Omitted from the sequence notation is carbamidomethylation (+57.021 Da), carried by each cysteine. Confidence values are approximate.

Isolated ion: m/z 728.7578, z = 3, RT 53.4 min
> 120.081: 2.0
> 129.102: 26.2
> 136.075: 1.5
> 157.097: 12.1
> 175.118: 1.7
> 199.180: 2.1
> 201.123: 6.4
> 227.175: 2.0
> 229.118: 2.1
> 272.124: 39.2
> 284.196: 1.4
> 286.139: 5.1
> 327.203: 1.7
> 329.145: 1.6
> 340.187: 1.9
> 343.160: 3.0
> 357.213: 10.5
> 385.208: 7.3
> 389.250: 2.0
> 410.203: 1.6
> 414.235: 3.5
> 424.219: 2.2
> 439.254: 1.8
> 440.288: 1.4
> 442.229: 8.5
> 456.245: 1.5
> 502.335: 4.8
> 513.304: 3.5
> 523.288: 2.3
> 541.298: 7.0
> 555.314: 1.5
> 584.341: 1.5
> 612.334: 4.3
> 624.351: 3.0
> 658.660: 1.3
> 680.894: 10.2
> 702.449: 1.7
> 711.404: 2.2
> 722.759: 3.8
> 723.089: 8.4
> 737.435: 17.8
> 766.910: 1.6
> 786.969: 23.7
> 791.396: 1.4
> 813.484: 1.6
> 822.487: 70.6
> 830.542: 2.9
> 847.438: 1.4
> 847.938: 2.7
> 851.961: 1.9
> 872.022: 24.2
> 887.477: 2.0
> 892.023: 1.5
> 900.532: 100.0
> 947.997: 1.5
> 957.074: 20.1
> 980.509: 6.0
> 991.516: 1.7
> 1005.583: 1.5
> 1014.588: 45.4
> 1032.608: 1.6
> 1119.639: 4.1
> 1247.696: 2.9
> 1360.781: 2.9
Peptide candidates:
1. GVDLGVAVILQSSDKTVLLTR: very strong
Mods: none
Precursor error: -0.4 ppm
Bonds covered: 16 of 20
Neutral mass: 2183.252 Da
Order not fixed by the main ion series: G1-V2, S13-D14, T16-V17, L19-T20
Interpreted peaks:
a2: 129.10
b2: 157.10
y1: 175.12
int. IL-CO: 199.18
int. TV: 201.12
int. IL: 227.18
int. DL: 229.12
b3: 272.12
int. AVI: 284.20
int. DLG: 286.14
int. GVAV: 327.20
a4: 357.21
b4: 385.21
y3: 389.25
a5: 414.24
b5-H2O: 424.22
b5: 442.23
y4: 502.34
a6: 513.30
b6-H2O: 523.29
b6: 541.30
a7: 584.34
b7: 612.33
y11^2+: 624.35
y12^2+: 680.89
y6: 702.45
b8: 711.40
prec-H2O^3+: 722.76
prec-NH3^3+: 723.09
y13^2+: 737.44
y14^2+: 786.97
y15-H2O^2+: 813.48
y15^2+: 822.49
y7: 830.54
y16^2+: 872.02
y17-NH3^2+: 892.02
y17^2+: 900.53
y18^2+: 957.07
b20^2+: 1005.58
y19^2+: 1014.59
y9: 1032.61
y10: 1119.64
y11: 1247.70
y12: 1360.78

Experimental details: Tandem mass spectra were obtained by HCD. No biological sample was used; the peptides were synthesised.